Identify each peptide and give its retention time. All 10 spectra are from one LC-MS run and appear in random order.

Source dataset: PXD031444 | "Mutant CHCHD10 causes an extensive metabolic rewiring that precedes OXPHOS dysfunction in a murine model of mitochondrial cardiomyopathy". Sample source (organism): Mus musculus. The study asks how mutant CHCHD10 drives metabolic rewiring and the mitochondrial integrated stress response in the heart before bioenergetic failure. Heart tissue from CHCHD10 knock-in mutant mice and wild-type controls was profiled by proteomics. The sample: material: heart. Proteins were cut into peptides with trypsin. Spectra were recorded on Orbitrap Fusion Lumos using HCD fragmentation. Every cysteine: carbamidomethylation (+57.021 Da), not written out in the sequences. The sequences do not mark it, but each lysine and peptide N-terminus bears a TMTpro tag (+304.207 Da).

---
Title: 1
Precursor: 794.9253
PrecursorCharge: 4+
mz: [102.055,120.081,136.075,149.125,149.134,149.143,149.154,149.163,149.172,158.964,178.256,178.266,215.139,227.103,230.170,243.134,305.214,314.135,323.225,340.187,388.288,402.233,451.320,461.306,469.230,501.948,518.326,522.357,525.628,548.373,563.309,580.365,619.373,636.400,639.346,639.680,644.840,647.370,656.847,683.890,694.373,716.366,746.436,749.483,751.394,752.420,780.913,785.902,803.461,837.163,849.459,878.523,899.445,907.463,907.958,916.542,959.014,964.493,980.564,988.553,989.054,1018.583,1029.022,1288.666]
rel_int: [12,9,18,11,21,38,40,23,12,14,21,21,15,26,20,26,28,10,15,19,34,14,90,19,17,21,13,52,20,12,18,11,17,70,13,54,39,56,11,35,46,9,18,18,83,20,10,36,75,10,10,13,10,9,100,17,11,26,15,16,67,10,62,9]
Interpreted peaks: {"y1 +K": 451.320, "y2 +A": 522.357, "y3 +N": 636.400, "y4 +L": 749.483, "y5 +E": 878.523, "b4": 849.459, "b6++ +LY": 563.309, "b7 +Y": 1288.666, "b7++": 644.840, "b8++ +V": 694.373, "b9++ +N": 751.394, "b12++ +SPE": 907.958, "b13++ +L": 964.493, "b14++ +E": 1029.022, "y3-NH3": 619.373, "b10-H2O++": 785.902, "b12-NH3++": 899.445, "int EL-CO": 215.139, "int PE": 227.103, "int EL": 243.134, "int SPE": 314.135, "int PEL": 340.187, "int PELE": 469.230, "immonium E": 102.055, "immonium Y": 136.075, "whole tag": 305.214}
Peptide: RLCDLYYVNSPELELEELNAK [near certain]
Eluted at 88.3 min

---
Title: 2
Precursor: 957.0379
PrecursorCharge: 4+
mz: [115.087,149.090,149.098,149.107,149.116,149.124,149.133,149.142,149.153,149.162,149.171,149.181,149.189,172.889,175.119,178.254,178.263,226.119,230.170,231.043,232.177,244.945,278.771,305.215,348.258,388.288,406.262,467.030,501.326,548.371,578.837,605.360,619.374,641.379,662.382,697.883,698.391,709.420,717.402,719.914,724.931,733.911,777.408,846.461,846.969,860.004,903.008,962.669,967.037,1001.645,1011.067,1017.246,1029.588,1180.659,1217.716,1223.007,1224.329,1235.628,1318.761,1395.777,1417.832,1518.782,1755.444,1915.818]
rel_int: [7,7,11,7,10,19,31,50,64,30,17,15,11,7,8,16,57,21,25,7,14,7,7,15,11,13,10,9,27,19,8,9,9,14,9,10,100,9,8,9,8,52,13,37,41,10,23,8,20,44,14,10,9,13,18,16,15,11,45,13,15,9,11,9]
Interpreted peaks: {"y2 +PK": 548.371, "y6": 1001.645, "y6++": 501.326, "y8 +SE": 1217.716, "y9 +T": 1318.761, "y10 +V": 1417.832, "y10++": 709.420, "y13++ +TSL": 860.004, "y16++ +QSS": 1011.067, "b1 +T": 406.262, "b3 +QQ": 662.382, "b4 +D": 777.408, "b5++ +K": 605.360, "b7 +AD": 1395.777, "b7++": 698.391, "b8++ +A": 733.911, "b10++ +PQ": 846.461, "b11++ +I": 903.008, "b12++ +Q": 967.037, "int PQ": 226.119, "int DKA": 619.374, "whole tag": 305.215, "b10++ iso1": 846.969}
Peptide: TQQDKADAPQIQSSTSLVTSEPVTRPK [near certain]
Eluted at 49.9 min

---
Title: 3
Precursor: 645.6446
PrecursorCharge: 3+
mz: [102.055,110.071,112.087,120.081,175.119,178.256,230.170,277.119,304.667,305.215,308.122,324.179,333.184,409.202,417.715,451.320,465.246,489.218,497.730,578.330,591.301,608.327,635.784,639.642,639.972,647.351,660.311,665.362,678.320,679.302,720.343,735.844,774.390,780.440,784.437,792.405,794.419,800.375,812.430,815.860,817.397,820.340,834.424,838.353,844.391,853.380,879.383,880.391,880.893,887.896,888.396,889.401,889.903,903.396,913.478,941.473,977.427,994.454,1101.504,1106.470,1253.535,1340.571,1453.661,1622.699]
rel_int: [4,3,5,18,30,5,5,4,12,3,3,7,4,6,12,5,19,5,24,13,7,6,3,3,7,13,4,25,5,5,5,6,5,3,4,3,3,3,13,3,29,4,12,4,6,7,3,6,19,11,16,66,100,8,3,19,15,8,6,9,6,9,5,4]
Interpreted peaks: {"y1 +R": 175.119, "y4 +NYR": 608.327, "y4++": 304.667, "y6 +PE": 834.424, "y6++": 417.715, "y7 +C": 994.454, "y7++": 497.730, "y9++ +FE": 635.784, "y10++ +S": 679.302, "y11++ +L": 735.844, "b1 +C": 465.246, "b2 +L": 578.330, "b3 +S": 665.362, "b4 +F": 812.430, "b5 +E": 941.473, "b6 +C": 1101.504, "y4-NH3": 591.301, "y5-NH3": 720.343, "y6-NH3": 817.397, "y6-NH3++": 409.202, "y7-NH3": 977.427, "y7-NH3++": 489.218, "y8-NH3": 1106.470, "y9-NH3": 1253.535, "y10-NH3": 1340.571, "y11-NH3": 1453.661, "b3-H2O": 647.351, "b4-H2O": 794.419, "a4": 784.437, "a5": 913.478, "precursor-H2O+++": 639.642, "precursor-NH3+++": 639.972, "int FE": 277.119, "int PENYR": 660.311, "immonium E": 102.055, "immonium R-NH3": 112.087, "immonium F": 120.081, "whole tag": 305.215}
Peptide: CLSFECPENYRR [near certain]
Eluted at 43.9 min

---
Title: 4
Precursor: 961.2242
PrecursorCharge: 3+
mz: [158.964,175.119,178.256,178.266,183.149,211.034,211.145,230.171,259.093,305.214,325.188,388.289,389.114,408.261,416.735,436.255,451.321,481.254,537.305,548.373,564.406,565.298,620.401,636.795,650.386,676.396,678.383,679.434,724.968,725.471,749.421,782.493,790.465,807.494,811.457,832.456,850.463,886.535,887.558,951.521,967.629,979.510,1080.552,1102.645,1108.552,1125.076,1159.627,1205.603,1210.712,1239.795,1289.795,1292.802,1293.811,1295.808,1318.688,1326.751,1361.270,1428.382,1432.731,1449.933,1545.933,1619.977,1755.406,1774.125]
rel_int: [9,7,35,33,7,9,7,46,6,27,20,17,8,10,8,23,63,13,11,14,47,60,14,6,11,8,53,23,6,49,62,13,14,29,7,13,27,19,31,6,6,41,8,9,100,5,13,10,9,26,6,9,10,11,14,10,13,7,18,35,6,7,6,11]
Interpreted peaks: {"y1 +K": 451.321, "y2 +I": 564.406, "y3 +D": 679.434, "y4 +Q": 807.494, "y5 +K": 1239.795, "y5++": 620.401, "y7 +PI": 1449.933, "y7++": 725.471, "y8++ +N": 782.493, "y10 +PL": 1774.125, "y10++": 887.558, "y14++": 1102.645, "b1 +M": 436.255, "b2 +E": 565.298, "b3 +I": 678.383, "b4 +A": 749.421, "b5 +T": 850.463, "b6 +E": 979.510, "b7 +E": 1108.552, "b8 +P": 1205.603, "b9 +L": 1318.688, "b10 +N": 1432.731, "b15++": 1159.627, "y4-NH3": 790.465, "b5-H2O": 832.456, "a1": 408.261, "a2": 537.305, "a3": 650.386, "a6": 951.521, "a7": 1080.552, "int PL-CO": 183.149, "int PL": 211.145, "int EE": 259.093, "int PLN": 325.188, "int KQD": 676.396, "int PIKQD": 886.535, "int PLNPIK": 967.629, "whole tag": 305.214}
Peptide: MEIATEEPLNPIKQDIK [near certain]
Eluted at 74.6 min

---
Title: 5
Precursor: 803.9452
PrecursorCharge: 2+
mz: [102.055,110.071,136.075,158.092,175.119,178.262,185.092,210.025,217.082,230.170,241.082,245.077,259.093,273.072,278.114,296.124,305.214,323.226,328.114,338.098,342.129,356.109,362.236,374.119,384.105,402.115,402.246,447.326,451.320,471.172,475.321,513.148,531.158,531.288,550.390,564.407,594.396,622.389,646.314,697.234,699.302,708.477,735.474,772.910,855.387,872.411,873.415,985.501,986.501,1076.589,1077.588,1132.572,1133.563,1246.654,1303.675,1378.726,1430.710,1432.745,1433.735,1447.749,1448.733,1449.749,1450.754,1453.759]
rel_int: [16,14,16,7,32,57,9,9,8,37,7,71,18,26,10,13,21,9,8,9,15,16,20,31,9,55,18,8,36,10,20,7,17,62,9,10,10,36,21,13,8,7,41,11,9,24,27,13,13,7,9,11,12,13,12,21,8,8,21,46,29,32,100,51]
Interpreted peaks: {"y1 +R": 175.119, "y3 +NL": 402.246, "y4 +E": 531.288, "y5 +D": 646.314, "y7 +PE": 872.411, "y8 +L": 985.501, "y9 +F": 1132.572, "b1 +G": 362.236, "b2 +L": 475.321, "b3 +F": 622.389, "b4 +L": 735.474, "b7 +PED": 1076.589, "y1-NH3": 158.092, "y7-NH3": 855.387, "a2": 447.326, "a3": 594.396, "int PED": 342.129, "int EDE-H2O": 356.109, "int EDE": 374.119, "int PEDE": 471.172, "immonium E": 102.055, "whole tag": 305.214, "y8 iso1": 986.501, "b7 iso1": 1077.588}
Peptide: GLFLPEDENLR [near certain]
Eluted at 69.3 min

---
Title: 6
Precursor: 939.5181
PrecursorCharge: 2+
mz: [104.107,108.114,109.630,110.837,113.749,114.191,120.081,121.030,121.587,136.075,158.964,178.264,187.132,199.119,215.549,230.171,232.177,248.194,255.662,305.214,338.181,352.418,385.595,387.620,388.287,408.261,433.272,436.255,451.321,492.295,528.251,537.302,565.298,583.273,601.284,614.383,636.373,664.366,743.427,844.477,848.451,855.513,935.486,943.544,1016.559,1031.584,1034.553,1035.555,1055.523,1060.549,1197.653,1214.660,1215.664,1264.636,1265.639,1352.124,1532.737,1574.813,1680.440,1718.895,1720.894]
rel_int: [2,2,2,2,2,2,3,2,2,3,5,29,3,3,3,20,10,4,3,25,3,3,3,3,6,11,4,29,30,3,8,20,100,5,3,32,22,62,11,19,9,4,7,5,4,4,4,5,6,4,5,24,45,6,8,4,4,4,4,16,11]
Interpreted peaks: {"y1 +K": 451.321, "y2 +Y": 614.383, "y3 +E": 743.427, "y4 +T": 844.477, "y5 +V": 943.544, "y8 +PSS": 1214.660, "b1 +M": 436.255, "b2 +E": 565.298, "b3 +V": 664.366, "b5 +PS": 848.451, "b6 +S": 935.486, "b7 +V": 1034.553, "b9 +TE": 1264.636, "a1": 408.261, "a2": 537.302, "a3": 636.373, "int PSSVTE": 601.284, "immonium Y": 136.075, "whole tag": 305.214, "b9 iso1": 1265.639}
Peptide: MEVPSSVTEYK [near certain]
Eluted at 59.0 min

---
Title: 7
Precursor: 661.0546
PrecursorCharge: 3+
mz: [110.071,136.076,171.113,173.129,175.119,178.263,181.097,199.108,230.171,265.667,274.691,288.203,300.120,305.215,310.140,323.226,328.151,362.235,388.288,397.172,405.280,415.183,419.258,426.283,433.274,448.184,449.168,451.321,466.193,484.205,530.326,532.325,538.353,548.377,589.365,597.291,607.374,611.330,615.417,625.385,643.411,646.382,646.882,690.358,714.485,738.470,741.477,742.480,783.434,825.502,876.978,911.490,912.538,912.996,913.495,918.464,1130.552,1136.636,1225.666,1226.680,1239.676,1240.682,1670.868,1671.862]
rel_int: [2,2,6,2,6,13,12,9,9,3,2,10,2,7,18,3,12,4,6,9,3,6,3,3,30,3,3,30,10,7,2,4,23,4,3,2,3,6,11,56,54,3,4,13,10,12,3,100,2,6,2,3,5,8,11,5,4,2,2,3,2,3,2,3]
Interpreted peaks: {"y1 +K": 451.321, "y2 +S": 538.353, "y3 +S": 625.385, "y4 +I": 738.470, "y5 +S": 825.502, "y6 +S": 912.538, "y9 +PTE": 1239.676, "b1 +G": 362.235, "b2 +A": 433.274, "b3 +P": 530.326, "b4 +I": 643.411, "b5 +V": 742.480, "y3-H2O": 607.374, "b10-H2O": 1225.666, "a2": 405.280, "a4": 615.417, "a5": 714.485, "int PT-CO": 171.113, "int PT-H2O": 181.097, "int PT": 199.108, "int PTE-H2O": 310.140, "int PTE": 328.151, "int PTES": 415.183, "whole tag": 305.215, "b10-H2O iso1": 1226.680, "y9 iso1": 1240.682}
Peptide: GAPIVPTESSISSK [near certain]
Eluted at 53.3 min

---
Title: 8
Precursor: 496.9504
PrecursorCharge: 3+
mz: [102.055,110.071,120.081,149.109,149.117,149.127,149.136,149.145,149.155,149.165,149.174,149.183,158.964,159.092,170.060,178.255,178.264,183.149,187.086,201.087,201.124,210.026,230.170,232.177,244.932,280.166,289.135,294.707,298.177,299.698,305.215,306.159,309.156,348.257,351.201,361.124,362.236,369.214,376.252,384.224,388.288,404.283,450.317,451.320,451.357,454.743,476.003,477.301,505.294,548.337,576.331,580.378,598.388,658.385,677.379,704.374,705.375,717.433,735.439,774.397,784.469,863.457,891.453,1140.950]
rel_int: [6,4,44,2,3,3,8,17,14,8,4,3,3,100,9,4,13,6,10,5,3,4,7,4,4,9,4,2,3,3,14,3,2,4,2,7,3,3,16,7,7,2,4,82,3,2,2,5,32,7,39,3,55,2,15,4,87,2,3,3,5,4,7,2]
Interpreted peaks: {"y1 +K": 451.320, "y2 +F": 598.388, "y2++": 299.698, "y3 +W": 784.469, "b1 +A": 376.252, "b2 +E": 505.294, "b3 +A": 576.331, "b4 +E": 705.375, "b5 +W": 891.453, "y2-H2O": 580.378, "y3-NH3++": 384.224, "a1": 348.257, "a2": 477.301, "a3": 548.337, "a4": 677.379, "a5": 863.457, "int EA": 201.087, "immonium E": 102.055, "immonium F": 120.081, "immonium W": 159.092, "whole tag": 305.215}
Peptide: AEAEWFK [near certain]
Eluted at 62.4 min

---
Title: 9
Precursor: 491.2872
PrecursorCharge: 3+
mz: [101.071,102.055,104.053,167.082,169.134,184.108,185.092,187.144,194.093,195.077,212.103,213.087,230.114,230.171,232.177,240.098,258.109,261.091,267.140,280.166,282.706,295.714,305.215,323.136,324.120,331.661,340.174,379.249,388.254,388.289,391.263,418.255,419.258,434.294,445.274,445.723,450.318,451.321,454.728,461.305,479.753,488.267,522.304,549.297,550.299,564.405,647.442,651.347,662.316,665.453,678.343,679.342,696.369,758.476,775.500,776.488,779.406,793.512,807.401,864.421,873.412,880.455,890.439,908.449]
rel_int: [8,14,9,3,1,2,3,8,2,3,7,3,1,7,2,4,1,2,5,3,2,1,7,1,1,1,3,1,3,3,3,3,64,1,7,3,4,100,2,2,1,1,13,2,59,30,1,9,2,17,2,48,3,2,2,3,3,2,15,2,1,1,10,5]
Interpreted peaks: {"y1 +K": 451.321, "y2 +I": 564.405, "y2++": 282.706, "y3 +T": 665.453, "y4 +Q": 793.512, "b1 +N": 419.258, "b2 +M": 550.299, "b3 +E": 679.342, "b4 +Q": 807.401, "b5 +T": 908.449, "y1-NH3": 434.294, "y3-H2O": 647.442, "y4-H2O": 775.500, "y4-NH3": 776.488, "y4-H2O++": 388.254, "b3-NH3": 662.316, "b5-H2O": 890.439, "a1": 391.263, "a2": 522.304, "a3": 651.347, "a4": 779.406, "a5": 880.455, "int QT-H2O": 212.103, "int QT": 230.114, "int EQ-H2O": 240.098, "int EQ": 258.109, "int ME": 261.091, "immonium Q": 101.071, "immonium E": 102.055, "immonium M": 104.053, "whole tag": 305.215}
Peptide: NMEQTIK [near certain]
Eluted at 35.8 min

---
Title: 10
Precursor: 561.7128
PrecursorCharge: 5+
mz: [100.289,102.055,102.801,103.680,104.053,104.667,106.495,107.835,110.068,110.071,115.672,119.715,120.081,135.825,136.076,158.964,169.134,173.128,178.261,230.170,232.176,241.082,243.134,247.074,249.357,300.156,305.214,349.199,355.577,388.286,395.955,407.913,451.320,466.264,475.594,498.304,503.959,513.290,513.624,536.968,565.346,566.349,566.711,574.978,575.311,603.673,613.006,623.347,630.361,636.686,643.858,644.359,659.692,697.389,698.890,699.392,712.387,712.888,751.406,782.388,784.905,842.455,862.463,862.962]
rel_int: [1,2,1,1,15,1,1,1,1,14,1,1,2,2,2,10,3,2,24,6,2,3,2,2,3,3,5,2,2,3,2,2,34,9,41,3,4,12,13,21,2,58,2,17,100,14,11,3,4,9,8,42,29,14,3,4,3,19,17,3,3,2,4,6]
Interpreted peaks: {"y1 +K": 451.320, "y2 +D": 566.349, "y3 +M": 697.389, "y3++": 349.199, "b3++ +EKE": 498.304, "b5++ +EY": 644.359, "b6++ +H": 712.888, "b6+++": 475.594, "b7+++ +L": 513.290, "b8+++ +A": 536.968, "b9++ +D": 862.463, "b9+++": 575.311, "b10+++ +L": 613.006, "b11+++ +A": 636.686, "int MD": 247.074, "int LAD": 300.156, "immonium E": 102.055, "immonium M": 104.053, "immonium H": 110.071, "immonium Y": 136.076, "whole tag": 305.214, "b7+++ iso1": 513.624, "b9++ iso1": 862.962}
Peptide: EKEEYHLADLASLMDK [near certain]
Eluted at 78.2 min